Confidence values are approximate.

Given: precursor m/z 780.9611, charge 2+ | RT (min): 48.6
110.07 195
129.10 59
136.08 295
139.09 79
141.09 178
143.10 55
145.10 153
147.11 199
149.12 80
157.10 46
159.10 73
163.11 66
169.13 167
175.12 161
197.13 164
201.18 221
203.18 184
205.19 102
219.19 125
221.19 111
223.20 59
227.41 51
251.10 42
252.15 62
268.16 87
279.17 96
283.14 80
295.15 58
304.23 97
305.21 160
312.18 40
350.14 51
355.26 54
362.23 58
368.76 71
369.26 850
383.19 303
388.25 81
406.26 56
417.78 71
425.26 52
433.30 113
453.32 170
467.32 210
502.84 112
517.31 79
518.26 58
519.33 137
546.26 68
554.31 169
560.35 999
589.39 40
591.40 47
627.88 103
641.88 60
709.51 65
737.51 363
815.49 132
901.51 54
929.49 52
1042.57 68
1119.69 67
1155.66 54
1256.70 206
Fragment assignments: 110.07 immonium H, 554.31 y4, 175.12 y1, 1042.57 y8, 295.15 y2-NH3, 1155.66 y9, 929.49 y7, 425.26 y3, 312.18 y2
Possible peptides: {"[iTRAQ8plex]-TILFIDEIHR": "90%"}
Chemical formula: C65[13C]7H117N18[15N]O19 | Theoretical neutral mass: 1559.8978 Da | Precursor mass error: +6.3 ppm | Intensity explained: 10% | Bond coverage: 7 of 9 | Neutral mass: 1559.908 Da | Residues whose order the peaks leave open: F4-D6

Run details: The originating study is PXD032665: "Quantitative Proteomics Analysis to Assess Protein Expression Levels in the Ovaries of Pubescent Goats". Sample origin: Capra hircus. Experimental condition: strain: Anhui white goat; material: ovary; itraq mix: prepubertal and pubertal ovaries. Peptides were produced with trypsin as the protease. The peptides were measured on Q Exactive HF.